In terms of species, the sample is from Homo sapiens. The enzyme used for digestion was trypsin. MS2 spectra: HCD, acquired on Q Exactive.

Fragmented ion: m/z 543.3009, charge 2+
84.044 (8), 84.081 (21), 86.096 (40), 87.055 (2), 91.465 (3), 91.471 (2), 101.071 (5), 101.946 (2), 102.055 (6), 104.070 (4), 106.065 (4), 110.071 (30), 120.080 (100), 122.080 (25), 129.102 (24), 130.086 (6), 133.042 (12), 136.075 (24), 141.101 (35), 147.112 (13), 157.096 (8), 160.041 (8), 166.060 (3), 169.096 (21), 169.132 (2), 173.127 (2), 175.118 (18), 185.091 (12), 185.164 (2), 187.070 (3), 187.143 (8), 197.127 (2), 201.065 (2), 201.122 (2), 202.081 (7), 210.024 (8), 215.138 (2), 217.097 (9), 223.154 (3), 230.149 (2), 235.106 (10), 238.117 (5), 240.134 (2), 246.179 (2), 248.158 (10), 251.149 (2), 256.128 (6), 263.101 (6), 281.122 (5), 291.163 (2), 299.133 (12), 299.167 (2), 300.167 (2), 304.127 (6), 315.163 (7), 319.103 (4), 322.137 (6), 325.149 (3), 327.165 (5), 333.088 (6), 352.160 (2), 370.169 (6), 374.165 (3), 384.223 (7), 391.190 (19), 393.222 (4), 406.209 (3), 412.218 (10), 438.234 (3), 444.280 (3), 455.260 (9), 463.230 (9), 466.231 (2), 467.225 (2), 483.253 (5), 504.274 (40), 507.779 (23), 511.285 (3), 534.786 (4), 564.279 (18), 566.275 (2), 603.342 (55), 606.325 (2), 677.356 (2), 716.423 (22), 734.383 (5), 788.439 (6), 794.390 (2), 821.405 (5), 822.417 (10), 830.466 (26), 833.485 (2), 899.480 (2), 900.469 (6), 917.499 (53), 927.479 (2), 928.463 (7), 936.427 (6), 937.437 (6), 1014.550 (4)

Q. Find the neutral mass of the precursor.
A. 1084.587 Da = 2 × (m/z − 1.00728).

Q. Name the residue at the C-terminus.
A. Arginine (R).

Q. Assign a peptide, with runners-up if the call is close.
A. APSNLVISER
Certainty: secure, 99%

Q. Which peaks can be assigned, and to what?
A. immonium E-18 = 84.04 | immonium L/I = 86.10 | immonium N = 87.06 | immonium E = 102.06 | a(2) = 141.10 | internal PS-28 = 157.10 | b(2) = 169.10 | internal IS-28 = 173.13 | y(1) = 175.12 | internal PS = 185.09 | internal IS = 201.12 | internal SN = 202.08 | b(3)-18 = 238.12 | b(3) = 256.13 | internal PSN-18 = 281.12 | internal PSN = 299.13 | internal SNL = 315.16 | b(4)-18 = 352.16 | b(4) = 370.17 | y(3)-17 = 374.17 | y(3) = 391.19 | internal PSNL = 412.22 | a(5) = 455.26 | b(5)-17 = 466.23 | b(5) = 483.25 | y(4) = 504.27 | y(9)(2+) = 507.78 | internal PSNLV = 511.29 | p-17(2+) = 534.79 | y(5) = 603.34 | y(6) = 716.42 | y(7) = 830.47 | y(8)-18 = 899.48 | y(8)-17 = 900.47 | y(8) = 917.50 | y(9) = 1014.55

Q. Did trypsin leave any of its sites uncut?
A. Missed sites: 0.

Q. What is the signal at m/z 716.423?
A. For m/z 716.423, the assignment is y(6): the last 6 residues (LVISER), charge 1+.

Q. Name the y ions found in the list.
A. y1, y3, y4, y5, y6, y7, y8 and y9.